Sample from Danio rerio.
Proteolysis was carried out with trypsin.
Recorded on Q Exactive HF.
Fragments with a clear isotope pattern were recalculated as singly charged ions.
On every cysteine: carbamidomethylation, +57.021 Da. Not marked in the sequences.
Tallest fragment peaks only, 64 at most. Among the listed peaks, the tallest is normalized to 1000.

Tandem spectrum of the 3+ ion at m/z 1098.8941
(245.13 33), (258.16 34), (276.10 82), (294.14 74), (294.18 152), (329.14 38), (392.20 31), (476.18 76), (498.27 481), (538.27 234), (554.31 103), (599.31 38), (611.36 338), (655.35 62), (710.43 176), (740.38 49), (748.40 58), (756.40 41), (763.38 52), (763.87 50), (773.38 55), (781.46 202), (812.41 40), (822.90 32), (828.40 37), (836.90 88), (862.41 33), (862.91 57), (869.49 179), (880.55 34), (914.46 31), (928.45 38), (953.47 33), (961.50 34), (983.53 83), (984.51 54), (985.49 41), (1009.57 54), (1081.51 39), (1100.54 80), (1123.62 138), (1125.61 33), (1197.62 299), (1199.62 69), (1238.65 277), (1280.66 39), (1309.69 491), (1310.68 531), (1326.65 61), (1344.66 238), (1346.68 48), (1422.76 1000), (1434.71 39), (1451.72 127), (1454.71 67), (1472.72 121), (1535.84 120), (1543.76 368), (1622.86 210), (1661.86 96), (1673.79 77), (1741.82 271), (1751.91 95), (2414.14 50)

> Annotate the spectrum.
* 294.18 = y2 +FK
* 498.27 = y4 +GF
* 611.36 = y5 +I
* 710.43 = y6 +V
* 781.46 = y7 +A
* 1009.57 = y9 +EV
* 1123.62 = y10 +N
* 1238.65 = y11 +D
* 1309.69 = y12 +A
* 1422.76 = y13 +I
* 1535.84 = y14 +I
* 1622.86 = y15 +S
* 1751.91 = y16 +E
* 258.16 = b2 +RT
* 554.31 = b6
* 655.35 = b7 +T
* 756.40 = b8 +T
* 869.49 = b9 +L
* 983.53 = b10 +N
* 1197.62 = b12 +DV
* 599.31 = b12^2
* 1344.66 = b13 +M[Oxidation]
* 1472.72 = b14 +Q
* 1543.76 = b15 +A
* 836.90 = b16^2 +E
* 1081.51 = b11-NH3
* 1280.66 = b13-CH4SO
* 1326.65 = b13-H2O
* 1454.71 = b14-H2O
* 763.38 = b15-H2O^2
* 763.87 = b15-NH3^2
* 1741.82 = b17-H2O
* 928.45 = b18-NH3^2
* 984.51 = b19-H2O^2
* 276.10 = internal M[Oxidation]Q
* 329.14 = internal NDV
* 476.18 = internal NDVM[Oxidation]
* 1310.68 = y12+i

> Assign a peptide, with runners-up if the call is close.
RTGPAATTLNDVM[Oxidation]QAESIIADNEVAVIGFFK
ID confidence: high, 99%
Could also be: n/a

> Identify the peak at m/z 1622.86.
m/z 1622.86 represents y15, namely the last 15 residues (SIIADNEVAVIGFFK), charge 1+.

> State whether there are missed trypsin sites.
1 missed, following R1.